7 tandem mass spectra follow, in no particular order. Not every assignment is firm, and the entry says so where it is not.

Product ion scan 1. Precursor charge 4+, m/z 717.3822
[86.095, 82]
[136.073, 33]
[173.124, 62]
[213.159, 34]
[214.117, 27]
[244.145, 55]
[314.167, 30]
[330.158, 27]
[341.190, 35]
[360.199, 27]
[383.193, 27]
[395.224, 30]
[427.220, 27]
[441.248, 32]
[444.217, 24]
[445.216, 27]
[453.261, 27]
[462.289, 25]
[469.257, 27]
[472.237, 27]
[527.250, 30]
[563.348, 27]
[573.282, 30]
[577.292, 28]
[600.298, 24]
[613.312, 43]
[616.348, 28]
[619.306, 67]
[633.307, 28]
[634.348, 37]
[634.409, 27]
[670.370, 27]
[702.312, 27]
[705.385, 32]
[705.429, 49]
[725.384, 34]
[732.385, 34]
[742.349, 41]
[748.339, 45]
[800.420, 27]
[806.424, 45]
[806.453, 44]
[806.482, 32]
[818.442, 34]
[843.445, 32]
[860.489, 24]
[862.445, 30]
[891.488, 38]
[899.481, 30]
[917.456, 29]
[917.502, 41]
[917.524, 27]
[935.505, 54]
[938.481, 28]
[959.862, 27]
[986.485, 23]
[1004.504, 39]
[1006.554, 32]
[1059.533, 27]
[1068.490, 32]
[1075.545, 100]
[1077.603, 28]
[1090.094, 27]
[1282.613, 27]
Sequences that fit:
- VIQGLYSGVTTVELDTLAAETAATLTTK | 90%
Share of listed intensity explained: 22% | Organism: Homo sapiens | Neutral mass: 2865.500 Da
Marked peaks: 86.10 (Imm-L/I), 136.07 (Imm-Y), 213.16 (b(2)), 395.22 (y(8)-NH3^2+), 462.29 (y(4)), 563.35 (y(5)), 800.42 (b(8)-H2O), 806.45 (y(8)), 818.44 (b(8)), 899.48 (b(9)-H2O), 917.50 (b(9)), 935.51 (y(9)), 1006.55 (y(10))

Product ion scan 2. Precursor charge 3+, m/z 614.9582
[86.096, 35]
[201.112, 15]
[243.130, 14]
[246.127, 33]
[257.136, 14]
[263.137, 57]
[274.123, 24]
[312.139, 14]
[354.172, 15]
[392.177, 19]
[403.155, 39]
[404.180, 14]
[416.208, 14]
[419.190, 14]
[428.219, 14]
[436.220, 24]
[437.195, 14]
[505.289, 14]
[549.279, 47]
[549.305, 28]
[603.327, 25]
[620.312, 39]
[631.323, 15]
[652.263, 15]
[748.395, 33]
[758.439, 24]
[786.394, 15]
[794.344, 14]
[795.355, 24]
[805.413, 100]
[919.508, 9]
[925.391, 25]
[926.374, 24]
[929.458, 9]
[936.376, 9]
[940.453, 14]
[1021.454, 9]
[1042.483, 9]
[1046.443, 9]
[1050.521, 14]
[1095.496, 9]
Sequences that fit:
- C[+57.0215]LEIYDMIGQAISSSR | 90%
Share of listed intensity explained: 37% | Organism: Homo sapiens | Neutral mass: 1841.853 Da
Marked peaks: 86.10 (Imm-L/I), 246.13 (a(2)), 274.12 (b(2)), 419.19 (y(4)-NH3), 436.22 (y(4)), 549.31 (y(5)), 748.40 (y(7)), 794.34 (b(6)), 805.41 (y(8)), 925.39 (b(7)), 1095.50 (b(9))

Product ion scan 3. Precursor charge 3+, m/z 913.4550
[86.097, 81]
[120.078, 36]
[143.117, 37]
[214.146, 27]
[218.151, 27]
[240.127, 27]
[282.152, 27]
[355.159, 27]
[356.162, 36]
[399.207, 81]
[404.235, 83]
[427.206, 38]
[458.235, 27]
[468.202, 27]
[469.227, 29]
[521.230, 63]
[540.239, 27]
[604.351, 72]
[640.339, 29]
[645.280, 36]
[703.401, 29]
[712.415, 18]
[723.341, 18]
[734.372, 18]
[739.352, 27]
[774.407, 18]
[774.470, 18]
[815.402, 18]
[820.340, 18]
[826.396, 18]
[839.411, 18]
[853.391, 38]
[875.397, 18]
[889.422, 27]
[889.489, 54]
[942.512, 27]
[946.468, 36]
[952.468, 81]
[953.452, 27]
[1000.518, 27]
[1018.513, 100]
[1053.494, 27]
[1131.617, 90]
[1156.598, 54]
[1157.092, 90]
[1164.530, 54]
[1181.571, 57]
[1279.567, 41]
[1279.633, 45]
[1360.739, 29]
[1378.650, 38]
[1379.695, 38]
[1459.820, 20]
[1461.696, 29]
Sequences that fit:
- VFTPEEAVNFILSC[+57.0215]LEDEKIQTR | 60%
Neutral mass: 2737.343 Da
Marked peaks: 86.10 (Imm-L/I), 404.24 (y(3)), 774.47 (y(6)), 889.49 (y(7)), 1000.52 (y(8)-H2O), 1018.51 (y(8)), 1131.62 (y(9)), 1360.74 (b(12))

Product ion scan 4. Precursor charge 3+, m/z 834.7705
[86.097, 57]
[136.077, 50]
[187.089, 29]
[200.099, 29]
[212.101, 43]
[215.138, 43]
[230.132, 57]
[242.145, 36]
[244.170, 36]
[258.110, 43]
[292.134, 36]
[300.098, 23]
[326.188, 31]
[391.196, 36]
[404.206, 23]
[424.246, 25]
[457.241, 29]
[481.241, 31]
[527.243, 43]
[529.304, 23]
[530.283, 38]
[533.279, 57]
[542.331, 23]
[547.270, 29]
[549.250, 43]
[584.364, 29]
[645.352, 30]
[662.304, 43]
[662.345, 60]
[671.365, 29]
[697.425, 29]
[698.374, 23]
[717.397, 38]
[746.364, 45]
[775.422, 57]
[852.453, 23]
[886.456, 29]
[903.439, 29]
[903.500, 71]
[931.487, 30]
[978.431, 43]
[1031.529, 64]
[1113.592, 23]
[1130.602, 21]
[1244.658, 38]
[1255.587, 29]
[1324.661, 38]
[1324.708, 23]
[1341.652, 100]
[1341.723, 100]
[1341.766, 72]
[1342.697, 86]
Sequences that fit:
- AWSSIVYQLIPNVQQLEMNLR | 90%
Share of listed intensity explained: 28% | Neutral mass: 2501.290 Da
Marked peaks: 86.10 (Imm-L/I), 136.08 (Imm-Y), 230.13 (a(2)), 391.20 (VYQ internal), 533.28 (y(4)), 662.35 (y(11)-H2O^2+), 775.42 (y(6)), 886.46 (y(7)-NH3), 1031.53 (y(8)), 1113.59 (y(9)-NH3), 1130.60 (y(9)), 1244.66 (y(10)), 1324.66 (y(11)-NH3)

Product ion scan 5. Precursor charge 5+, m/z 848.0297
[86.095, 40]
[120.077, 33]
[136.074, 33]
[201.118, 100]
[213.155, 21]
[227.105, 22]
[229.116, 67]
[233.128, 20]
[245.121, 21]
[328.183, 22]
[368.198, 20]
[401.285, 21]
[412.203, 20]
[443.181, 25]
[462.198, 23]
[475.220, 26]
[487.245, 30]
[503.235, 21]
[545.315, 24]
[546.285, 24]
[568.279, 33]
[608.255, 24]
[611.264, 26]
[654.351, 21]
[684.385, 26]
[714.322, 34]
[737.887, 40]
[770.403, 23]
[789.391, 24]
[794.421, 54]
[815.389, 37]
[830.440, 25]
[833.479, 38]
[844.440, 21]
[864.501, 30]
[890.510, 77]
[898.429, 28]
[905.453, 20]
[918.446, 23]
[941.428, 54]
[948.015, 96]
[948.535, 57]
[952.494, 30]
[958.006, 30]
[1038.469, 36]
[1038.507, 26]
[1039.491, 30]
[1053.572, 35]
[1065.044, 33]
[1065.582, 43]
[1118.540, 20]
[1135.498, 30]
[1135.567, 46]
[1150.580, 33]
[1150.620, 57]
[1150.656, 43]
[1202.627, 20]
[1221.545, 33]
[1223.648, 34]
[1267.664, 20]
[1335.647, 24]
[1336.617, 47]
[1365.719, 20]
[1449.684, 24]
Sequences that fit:
- VLISNHVTPFDHNIVNLLTTC[+57.0215]STPLLNSPPSFVC[+57.0215]WSR | 90%
Share of listed intensity explained: 23% | Organism: Homo sapiens | Neutral mass: 4235.112 Da
Marked peaks: 86.10 (Imm-L/I), 245.12 (y(2)-NH3), 568.28 (y(9)^2+), 608.26 (y(4)), 611.26 (PFDHN internal), 737.89 (b(13)^2+), 794.42 (b(14)^2+), 844.44 (prec-H2O^5+), 864.50 (b(8)), 941.43 (y(7)), 1038.47 (y(8)), 1223.65 (b(11)), 1336.62 (y(11)), 1449.68 (y(12))

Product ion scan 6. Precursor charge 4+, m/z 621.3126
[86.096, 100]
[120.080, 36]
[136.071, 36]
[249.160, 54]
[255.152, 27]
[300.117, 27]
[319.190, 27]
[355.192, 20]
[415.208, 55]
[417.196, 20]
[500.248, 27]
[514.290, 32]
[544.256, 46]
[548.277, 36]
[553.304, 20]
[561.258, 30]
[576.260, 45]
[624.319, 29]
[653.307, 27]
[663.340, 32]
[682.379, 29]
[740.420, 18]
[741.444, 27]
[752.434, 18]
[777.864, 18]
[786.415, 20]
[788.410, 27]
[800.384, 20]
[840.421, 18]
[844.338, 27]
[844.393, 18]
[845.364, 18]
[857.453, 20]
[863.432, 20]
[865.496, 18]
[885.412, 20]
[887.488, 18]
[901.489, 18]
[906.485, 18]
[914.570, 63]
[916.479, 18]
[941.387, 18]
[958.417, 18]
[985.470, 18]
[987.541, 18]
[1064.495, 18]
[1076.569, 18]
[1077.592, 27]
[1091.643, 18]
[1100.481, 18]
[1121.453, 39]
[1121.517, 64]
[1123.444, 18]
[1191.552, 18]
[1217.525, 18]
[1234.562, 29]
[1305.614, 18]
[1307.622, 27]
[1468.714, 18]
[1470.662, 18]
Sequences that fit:
- GGLTGLTLTSLYALYNNWEHMK | 90%
Share of listed intensity explained: 24% | Organism: Homo sapiens | Neutral mass: 2481.221 Da
Marked peaks: 86.10 (Imm-L/I), 415.21 (y(3)), 544.26 (y(4)), 653.31 (y(10)^2+), 844.39 (y(6)), 885.41 (y(14)^2+), 901.49 (b(10)), 941.39 (y(7)-NH3), 958.42 (y(7)), 1217.53 (y(9)-NH3), 1234.56 (y(9)), 1305.61 (y(10))

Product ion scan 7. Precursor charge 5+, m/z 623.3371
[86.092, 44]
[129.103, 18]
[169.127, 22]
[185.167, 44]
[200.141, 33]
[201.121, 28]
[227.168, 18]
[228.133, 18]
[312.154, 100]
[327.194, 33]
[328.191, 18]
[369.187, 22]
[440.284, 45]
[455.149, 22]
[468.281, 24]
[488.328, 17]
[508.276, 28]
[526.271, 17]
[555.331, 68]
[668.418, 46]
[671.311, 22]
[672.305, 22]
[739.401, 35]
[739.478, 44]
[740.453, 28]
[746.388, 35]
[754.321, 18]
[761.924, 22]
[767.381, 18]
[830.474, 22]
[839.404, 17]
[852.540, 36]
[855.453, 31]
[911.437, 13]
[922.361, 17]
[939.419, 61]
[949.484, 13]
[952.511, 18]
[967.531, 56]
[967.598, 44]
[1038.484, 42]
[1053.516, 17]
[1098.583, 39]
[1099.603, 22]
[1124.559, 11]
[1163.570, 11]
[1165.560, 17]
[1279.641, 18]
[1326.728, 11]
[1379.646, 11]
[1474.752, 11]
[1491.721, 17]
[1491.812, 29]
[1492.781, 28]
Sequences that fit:
- VLNLLWNLAHSDDVPVDIMDLALSAHIK | 90%
Share of listed intensity explained: 29% | Organism: Homo sapiens | Neutral mass: 3111.649 Da
Marked peaks: 129.10 (y(1)-H2O), 185.17 (a(2)), 328.19 (VDI internal), 440.28 (b(4)), 508.28 (y(14)^3+), 555.33 (y(5)), 668.42 (y(6)), 671.31 (PVDIMD internal), 746.39 (b(13)^2+), 761.92 (y(14)^2+), 852.54 (y(8)), 1098.58 (y(10)), 1326.73 (y(12)), 1474.75 (b(13)-NH3)

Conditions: This sample is of Homo sapiens origin. Shotgun proteome profiling of a human induced pluripotent stem cell line using a long monolithic silica C18 column without prefractionation. Replicate injections were measured to build a protein database; no experimental comparison is designed. Digested with trypsin. Acquisition instrument: TripleTOF 5600.